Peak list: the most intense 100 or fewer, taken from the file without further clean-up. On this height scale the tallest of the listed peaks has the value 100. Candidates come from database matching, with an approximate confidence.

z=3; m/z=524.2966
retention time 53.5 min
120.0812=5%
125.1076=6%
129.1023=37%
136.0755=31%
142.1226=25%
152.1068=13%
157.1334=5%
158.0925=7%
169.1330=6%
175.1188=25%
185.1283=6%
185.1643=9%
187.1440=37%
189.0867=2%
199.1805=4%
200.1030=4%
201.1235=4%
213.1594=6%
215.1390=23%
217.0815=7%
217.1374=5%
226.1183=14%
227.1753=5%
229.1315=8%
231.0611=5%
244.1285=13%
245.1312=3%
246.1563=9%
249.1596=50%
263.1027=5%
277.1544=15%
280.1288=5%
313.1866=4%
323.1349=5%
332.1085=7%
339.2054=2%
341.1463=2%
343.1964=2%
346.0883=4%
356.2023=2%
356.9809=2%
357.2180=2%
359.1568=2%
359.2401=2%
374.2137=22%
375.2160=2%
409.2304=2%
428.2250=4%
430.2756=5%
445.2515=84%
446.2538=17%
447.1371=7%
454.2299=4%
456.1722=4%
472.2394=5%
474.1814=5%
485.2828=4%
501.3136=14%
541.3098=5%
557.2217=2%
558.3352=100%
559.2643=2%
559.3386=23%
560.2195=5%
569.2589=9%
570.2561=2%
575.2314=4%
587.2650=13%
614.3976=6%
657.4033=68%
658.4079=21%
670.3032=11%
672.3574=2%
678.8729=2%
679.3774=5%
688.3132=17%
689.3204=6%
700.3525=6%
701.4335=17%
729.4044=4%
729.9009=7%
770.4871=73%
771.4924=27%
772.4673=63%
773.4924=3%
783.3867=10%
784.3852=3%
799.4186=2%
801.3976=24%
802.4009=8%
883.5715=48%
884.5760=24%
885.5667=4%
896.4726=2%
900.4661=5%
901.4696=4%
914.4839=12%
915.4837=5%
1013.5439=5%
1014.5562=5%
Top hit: LTDDDKLLVLAQAR
Reliability: 99%
Modified residues: none | Calculated monoisotopic mass: 1569.8726 Da | Precursor error: -3.0 ppm | Backbone bonds with an ion: 11 of 13 | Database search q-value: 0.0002 | Residues whose order the peaks leave open: none
Assignments: 157.1334 int LA-CO, 158.0925 y1-NH3, 175.1188 y1, 185.1283 int LA, 185.1643 int LV-CO, 187.1440 a2, 189.0867 int TD-CO, 199.1805 int LL-CO, 200.1030 int AQ, 213.1594 int LV, 215.1390 b2, 217.0815 int TD, 227.1753 int LL, 229.1315 y2-NH3, 231.0611 int DD, 244.1285 int DK, 245.1312 int DK+i, 246.1563 y2, 313.1866 int LAQ, 332.1085 int TDD, 346.0883 int DDD, 356.2023 y3-H2O, 357.2180 int DKL, 359.1568 int DDK, 374.2137 y3, 375.2160 y3+i, 428.2250 y4-NH3, 445.2515 y4, 446.2538 y4+i, 447.1371 int TDDD, 472.2394 int DDKL, 474.1814 int DDDK, 541.3098 y5-NH3, 558.3352 y5, 559.3386 y5+i, 560.2195 b5, 657.4033 y6, 658.4079 y6+i, 670.3032 b6-H2O, 678.8729 y12²⁺, 688.3132 b6, 689.3204 b6+i, 729.4044 y13²⁺, 729.9009 y13²⁺+i, 770.4871 y7, 771.4924 y7+i, 783.3867 b7-H2O, 784.3852 b7-H2O+i, 801.3976 b7, 802.4009 b7+i, 883.5715 y8, 884.5760 y8+i, 885.5667 y8+2i, 896.4726 b8-H2O, 914.4839 b8, 915.4837 b8+i, 1013.5439 b9, 1014.5562 b9+i

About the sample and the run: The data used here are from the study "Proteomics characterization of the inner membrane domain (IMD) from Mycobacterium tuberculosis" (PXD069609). Sample species: Mycobacterium tuberculosis TBR27. The sample: material: inner membrane domain fraction; medium: Middlebrook 7H9 with OADC. The peptides result from digestion with trypsin. Instrument of acquisition: Q Exactive.